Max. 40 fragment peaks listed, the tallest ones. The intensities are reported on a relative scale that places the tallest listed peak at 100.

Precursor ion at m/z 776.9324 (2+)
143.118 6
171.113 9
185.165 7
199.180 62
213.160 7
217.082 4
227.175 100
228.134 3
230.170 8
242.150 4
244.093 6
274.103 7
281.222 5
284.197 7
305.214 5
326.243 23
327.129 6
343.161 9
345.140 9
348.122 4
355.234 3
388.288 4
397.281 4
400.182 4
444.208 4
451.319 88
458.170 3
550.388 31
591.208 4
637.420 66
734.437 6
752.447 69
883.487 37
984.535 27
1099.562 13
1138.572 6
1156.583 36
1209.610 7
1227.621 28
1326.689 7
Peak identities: {"y1 +K[+304.2071]": 451.319, "y2 +V": 550.388, "y3 +S": 637.420, "y4 +D": 752.447, "y5 +M": 883.487, "y6 +T": 984.535, "y7 +D": 1099.562, "y8 +G": 1156.583, "y9 +A": 1227.621, "y10 +V": 1326.689, "b2 +IL": 227.175, "b3 +V": 326.243, "b4 +A": 397.281, "y4-H2O": 734.437, "y8-H2O": 1138.572, "y9-H2O": 1209.610, "a2": 199.180, "VA-CO internal": 143.118, "VA internal": 171.113, "LV-CO internal": 185.165, "LV internal": 213.160, "DT internal": 217.082, "VAG internal": 228.134, "AGD internal": 244.093, "GDT internal": 274.103, "LVA internal": 284.197, "VAGD internal": 343.161, "AGDT internal": 345.140, "DTM internal": 348.122, "intact tag": 305.214}
Proposed sequence: ILVAGDTMDSVK[+304.2071] [very high]
PTMs: a TMTpro tag on K12 | From protein: AP-2 complex subunit alpha-2 (Ap2a2, P18484) | Residues: 154-165 | Measured neutral mass: 1551.850 Da | Stretches of unproven order: none

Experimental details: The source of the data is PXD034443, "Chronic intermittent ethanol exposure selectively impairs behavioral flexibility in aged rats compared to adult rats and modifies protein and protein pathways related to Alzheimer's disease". The specimen is from Rattus norvegicus. Recorded for this sample: material: hippocampus; time: young adult (8 weeks old at start); tmt mix: ethanol gavage and water gavage rats; fraction: 21. enzyme=trypsin. The data come from Q Exactive HF.